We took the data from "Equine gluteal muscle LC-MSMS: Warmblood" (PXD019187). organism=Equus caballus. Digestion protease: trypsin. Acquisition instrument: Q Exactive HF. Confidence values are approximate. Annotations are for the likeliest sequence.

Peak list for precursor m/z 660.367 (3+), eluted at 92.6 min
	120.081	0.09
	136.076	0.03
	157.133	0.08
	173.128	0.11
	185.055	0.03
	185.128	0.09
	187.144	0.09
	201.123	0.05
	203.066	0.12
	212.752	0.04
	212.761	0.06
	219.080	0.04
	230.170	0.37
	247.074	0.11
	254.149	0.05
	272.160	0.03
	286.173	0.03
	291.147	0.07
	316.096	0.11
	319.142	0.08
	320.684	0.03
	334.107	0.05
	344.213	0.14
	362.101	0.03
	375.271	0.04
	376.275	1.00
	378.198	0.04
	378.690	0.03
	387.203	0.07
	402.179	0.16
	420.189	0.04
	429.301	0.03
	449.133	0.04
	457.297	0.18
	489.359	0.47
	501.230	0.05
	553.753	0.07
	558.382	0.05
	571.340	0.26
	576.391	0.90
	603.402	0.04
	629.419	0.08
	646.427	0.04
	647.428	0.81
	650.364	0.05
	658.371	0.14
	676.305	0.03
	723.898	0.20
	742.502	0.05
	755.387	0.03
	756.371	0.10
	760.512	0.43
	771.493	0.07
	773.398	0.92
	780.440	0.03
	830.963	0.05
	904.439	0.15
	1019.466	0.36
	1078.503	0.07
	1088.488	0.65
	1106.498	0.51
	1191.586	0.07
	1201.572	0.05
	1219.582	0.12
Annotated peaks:
y(1)	376.28
b(5)	773.40
y(3)	576.39
y(4)	647.43
b(8)-H2O	1088.49
b(8)	1106.50
y(2)	489.36
y(5)	760.51
intact tag	230.17
b(7)	1019.47
b(3)	571.34
b(2)	457.30
b(6)	904.44
b(1)	344.21
b(4)	658.37
b(9)	1219.58
internal-SD	203.07
internal-DM	247.07
internal-SI-CO	173.13
internal-SDM-H2O	316.10
b(5)-NH3	756.37
internal-LA	185.13
internal-LA-CO	157.13
y(4)-H2O	629.42
a(9)	1191.59
a(8)	1078.50
internal-SI	201.12
b(9)-H2O	1201.57
y(3)-H2O	558.38
internal-LAS-H2O	254.15
internal-SDM	334.11
y(5)-H2O	742.50
internal-SDMD	449.13
internal-DM-CO	219.08
internal-SD-H2O	185.06
a(2)	429.30
b(5)-H2O	755.39
internal-LAS	272.16
internal-DMD	362.10
Rank 1: (+229.16)-NLNSDMDSILASLK(+229.16) - very strong, 99%
Modified residues: a TMT 6/10/11-plex tag on the N-terminus and a TMT 6/10/11-plex tag on K14
Explained intensity: 85%
Backbone bonds with an ion: 13 of 13
Observed mass: 1978.079 Da